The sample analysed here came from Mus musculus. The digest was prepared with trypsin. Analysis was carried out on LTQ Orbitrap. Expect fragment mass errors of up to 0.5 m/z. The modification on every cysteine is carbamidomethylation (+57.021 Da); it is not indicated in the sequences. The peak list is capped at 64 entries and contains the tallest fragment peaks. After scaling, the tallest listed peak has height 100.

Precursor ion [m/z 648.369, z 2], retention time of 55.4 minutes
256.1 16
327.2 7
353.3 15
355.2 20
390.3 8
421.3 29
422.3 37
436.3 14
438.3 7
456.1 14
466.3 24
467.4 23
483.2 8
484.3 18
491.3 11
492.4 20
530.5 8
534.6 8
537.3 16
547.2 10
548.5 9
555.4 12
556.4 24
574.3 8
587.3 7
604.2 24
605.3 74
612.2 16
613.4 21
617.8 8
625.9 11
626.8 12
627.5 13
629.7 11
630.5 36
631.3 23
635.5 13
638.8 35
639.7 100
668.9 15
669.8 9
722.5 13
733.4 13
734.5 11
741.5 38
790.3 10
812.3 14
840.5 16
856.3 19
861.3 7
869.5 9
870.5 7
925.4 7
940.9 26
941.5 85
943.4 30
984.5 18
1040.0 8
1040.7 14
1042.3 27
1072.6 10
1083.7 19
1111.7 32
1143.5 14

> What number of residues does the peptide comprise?
12 amino acid residues.

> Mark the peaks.
y3 +VTK[+6.0201] (353.3), y4 +M (484.3), y5 +E (613.4), y6 +Q (741.5), y7 +V (840.5), y8 +T (941.5), y9 +V (1040.7), y10 +A (1111.7), y10²⁺ (556.4), b3 +AIA (256.1), b4 +V (355.2), b6 +TV (555.4), b9 +QEM (943.4), y4-H2O (466.3), b5-H2O (438.3), b6-H2O (537.3), b9-H2O (925.4), a4 (327.2), parent-H2O²⁺ (639.7)

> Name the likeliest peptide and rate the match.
{"AIAVTVQEMVTK[+6.0201]": "99%"}

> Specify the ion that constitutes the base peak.
The peak at m/z 639.7 is parent-H2O²⁺: the whole peptide after loss of water.